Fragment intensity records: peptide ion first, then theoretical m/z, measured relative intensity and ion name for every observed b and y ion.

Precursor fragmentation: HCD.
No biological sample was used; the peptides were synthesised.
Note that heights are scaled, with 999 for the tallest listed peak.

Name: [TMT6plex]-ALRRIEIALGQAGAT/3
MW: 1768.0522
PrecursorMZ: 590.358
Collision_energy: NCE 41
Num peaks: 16
120.066 589 y1
191.103 150 y2
301.207 40 b1
363.750 60 b4^2
414.291 30 b2
420.292 20 b5^2
484.814 320 b6^2
541.356 120 b7^2
570.393 30 b3
576.874 370 b8^2
633.416 220 b9^2
661.927 999 b10^2
725.956 999 b11^2
761.475 160 b12^2
789.986 430 b13^2
825.504 20 b14^2

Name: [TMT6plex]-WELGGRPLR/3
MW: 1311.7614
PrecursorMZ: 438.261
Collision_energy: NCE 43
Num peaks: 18
175.119 999 y1
193.132 70 y3^2
271.182 80 y4^2
288.203 140 y2
299.693 20 y5^2
328.204 40 y6^2
384.746 180 y7^2
385.256 799 y3
416.250 509 b1
449.267 60 y8^2
464.764 40 b6^2
513.290 80 b7^2
545.292 799 b2
655.400 50 y6
658.376 60 b3
715.398 30 b4
768.484 30 y7
772.419 50 b5

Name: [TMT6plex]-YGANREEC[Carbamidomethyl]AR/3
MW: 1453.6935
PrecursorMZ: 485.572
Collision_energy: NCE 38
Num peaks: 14
175.119 999 y1
203.597 70 y3^2
246.156 84 y2
393.234 84 b1
396.222 70 b5^2
406.187 183 y3
450.255 197 b2
521.292 295 b3
525.264 239 b7^2
531.741 211 y9^2
535.229 211 y4
605.280 183 b8^2
640.798 197 b9^2
664.272 281 y5

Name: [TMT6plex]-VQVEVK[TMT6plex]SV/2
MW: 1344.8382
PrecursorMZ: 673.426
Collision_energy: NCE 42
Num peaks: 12
329.239 999 b1
457.297 829 b2
556.366 320 b3
562.376 470 y3
571.371 140 b6^2
614.887 50 b7^2
661.445 310 y4
685.408 899 b4
784.477 290 b5
790.487 330 y5
889.556 160 y6
1017.614 210 y7

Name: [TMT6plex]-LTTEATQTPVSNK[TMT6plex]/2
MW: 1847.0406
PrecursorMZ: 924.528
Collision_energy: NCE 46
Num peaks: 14
343.254 999 b1
376.276 400 y1
444.302 599 b2
490.319 250 y2
545.350 380 b3
577.351 450 y3
674.392 879 b4
676.419 90 y4
745.429 440 b5
773.472 310 y5
846.477 190 b6
874.520 40 y6
974.536 100 b7
1075.583 20 b8

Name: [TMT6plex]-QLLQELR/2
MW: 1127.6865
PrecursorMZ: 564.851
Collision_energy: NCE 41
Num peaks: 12
175.119 999 y1
288.203 599 y2
358.229 509 b1
417.246 40 y3
471.313 579 b2
545.304 70 y4
584.397 480 b3
658.388 100 y5
712.456 360 b4
771.472 150 y6
841.498 250 b5
954.582 70 b6

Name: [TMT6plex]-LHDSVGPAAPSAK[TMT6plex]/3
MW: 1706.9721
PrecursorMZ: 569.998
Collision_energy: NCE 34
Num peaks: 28
240.660 10 b2^2
298.174 50 b3^2
316.202 300 y4^2
341.690 160 b4^2
343.254 30 b1
351.721 40 y5^2
376.276 290 y1
391.224 30 b5^2
419.735 310 b6^2
435.766 20 y7^2
447.313 150 y2
468.261 240 b7^2
480.313 30 b2
503.780 410 b8^2
534.345 270 y3
539.298 70 b9^2
595.340 80 b3
631.398 999 y4
682.372 110 b4
683.370 30 y12^2
702.435 120 y5
773.472 40 y6
781.441 160 b5
838.462 230 b6
870.525 20 y7
927.546 20 y8
1006.552 60 b8
1077.589 80 b9

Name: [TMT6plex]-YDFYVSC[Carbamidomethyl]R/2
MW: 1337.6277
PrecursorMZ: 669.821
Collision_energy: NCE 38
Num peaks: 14
175.119 629 y1
335.150 130 y2
393.234 210 b1
422.182 140 y3
508.260 999 b2
521.250 120 y4
655.329 739 b3
684.313 130 y5
818.392 709 b4
831.382 789 y6
917.461 180 b5
946.409 160 y7
1004.493 60 b6
1164.523 70 b7

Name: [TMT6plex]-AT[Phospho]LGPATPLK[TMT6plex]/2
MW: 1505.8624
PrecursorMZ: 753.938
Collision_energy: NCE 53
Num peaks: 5
301.207 999 b1
376.276 969 y1
489.360 240 y2
586.413 470 y3
687.460 50 y4

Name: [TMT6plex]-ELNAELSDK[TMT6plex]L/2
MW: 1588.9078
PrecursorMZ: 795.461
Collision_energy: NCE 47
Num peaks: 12
359.213 999 b1
472.297 290 b2
489.360 340 y2
586.340 410 b3
604.387 50 y3
657.377 180 b4
691.419 90 y4
786.419 190 b5
804.503 40 y5
899.504 30 b6
1004.583 20 y7
1101.562 20 b8